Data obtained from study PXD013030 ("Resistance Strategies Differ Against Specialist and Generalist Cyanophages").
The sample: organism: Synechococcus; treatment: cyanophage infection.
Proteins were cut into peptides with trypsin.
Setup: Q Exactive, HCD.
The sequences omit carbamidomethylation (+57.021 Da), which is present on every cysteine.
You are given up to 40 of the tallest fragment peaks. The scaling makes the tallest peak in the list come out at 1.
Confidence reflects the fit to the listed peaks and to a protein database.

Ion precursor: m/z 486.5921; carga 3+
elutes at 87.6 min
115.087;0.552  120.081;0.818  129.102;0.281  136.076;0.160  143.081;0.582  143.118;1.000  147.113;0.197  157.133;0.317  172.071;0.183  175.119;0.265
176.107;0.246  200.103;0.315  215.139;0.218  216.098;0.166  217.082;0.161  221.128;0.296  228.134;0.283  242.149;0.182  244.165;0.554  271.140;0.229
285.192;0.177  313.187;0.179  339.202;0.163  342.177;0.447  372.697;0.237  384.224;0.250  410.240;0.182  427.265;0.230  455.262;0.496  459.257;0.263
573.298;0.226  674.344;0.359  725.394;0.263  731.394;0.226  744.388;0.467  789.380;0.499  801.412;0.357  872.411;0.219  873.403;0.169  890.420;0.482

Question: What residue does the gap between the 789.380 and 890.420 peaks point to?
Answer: Measured gap 101.040 versus residue mass 101.048: a match to threonine (T).

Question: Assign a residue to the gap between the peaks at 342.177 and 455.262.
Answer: The gap equals 113.085 and corresponds to leucine or isoleucine (L/I), which has a residue mass of 113.084.

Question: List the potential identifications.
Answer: AAAGALITN(+0.98)TNSQPK
Confidence: 99%
Other candidates: none in contention

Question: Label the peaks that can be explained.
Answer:
b(2)	143.081
y(2)	244.165
a(2)	115.087
y(7)	789.380
b(6)	455.262
y(8)	890.420
b(5)	342.177
y(6)	674.344
int(AAG)	200.103
y(4)-H2O²⁺	221.128
y(1)-H2O	129.102
y(4)	459.257
a(6)	427.265
b(4)	271.140
y(5)	573.298
y(8)-H2O	872.411
int(IT)	215.139
y(1)	147.113
int(GAL)	242.149
int(AGAL)	313.187
y(8)-NH3	873.403
int(TN)	216.098
int(TN(+0.98))	217.082

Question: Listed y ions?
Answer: y1, y2, y4, y5, y6, y7 and y8.

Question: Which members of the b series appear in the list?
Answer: b2, b4, b5 and b6.

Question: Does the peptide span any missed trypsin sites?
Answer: Zero missed sites.

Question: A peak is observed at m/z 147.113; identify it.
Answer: That peak, m/z 147.113, is y(1): the last residue (K), charge 1+.